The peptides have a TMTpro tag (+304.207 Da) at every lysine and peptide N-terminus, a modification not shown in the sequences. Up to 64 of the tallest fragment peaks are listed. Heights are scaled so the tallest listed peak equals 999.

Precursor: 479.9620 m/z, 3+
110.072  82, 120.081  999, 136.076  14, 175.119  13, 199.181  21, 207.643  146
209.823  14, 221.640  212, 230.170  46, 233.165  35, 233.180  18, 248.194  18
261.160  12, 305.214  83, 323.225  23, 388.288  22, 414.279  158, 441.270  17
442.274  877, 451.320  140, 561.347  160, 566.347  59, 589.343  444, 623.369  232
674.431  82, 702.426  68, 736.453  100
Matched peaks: 451.320 y1 +K, 566.347 y2 +D, 623.369 y3 +G, 736.453 y4 +L, 442.274 b1 +H, 221.640 b1^2, 589.343 b2 +F, 702.426 b3 +L, 414.279 a1, 561.347 a2, 674.431 a3, 233.165 internal-FL-CO, 261.160 internal-FL, 110.072 imm. H, 120.081 imm. F, 305.214 cleaved tag
First choice: HFLLGDK (99%)
PTMs: only the fixed ones
Molecular formula: C55[13C]14H110N12[15N]4O16
Precursor error: +0.3 ppm
Share of listed intensity explained: 91%
Cleavages seen: 6 of 6
Source protein: NADH dehydrogenase [ubiquinone] 1 alpha subcomplex subunit 10, mitochondrial (NDUFA10, O95299)
Protein positions: 42-48
Protein's organism: Homo sapiens
Precursor neutral mass: 1436.864 Da
Specificity: one end was not made by the enzyme

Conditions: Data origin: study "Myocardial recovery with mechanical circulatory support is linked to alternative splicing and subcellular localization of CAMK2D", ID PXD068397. Sample species: Homo sapiens. Protein digestion was performed with trypsin. Instrument used: Q Exactive HF-X. Fragment peaks have been charge-reduced to 1+ wherever their charge could be determined.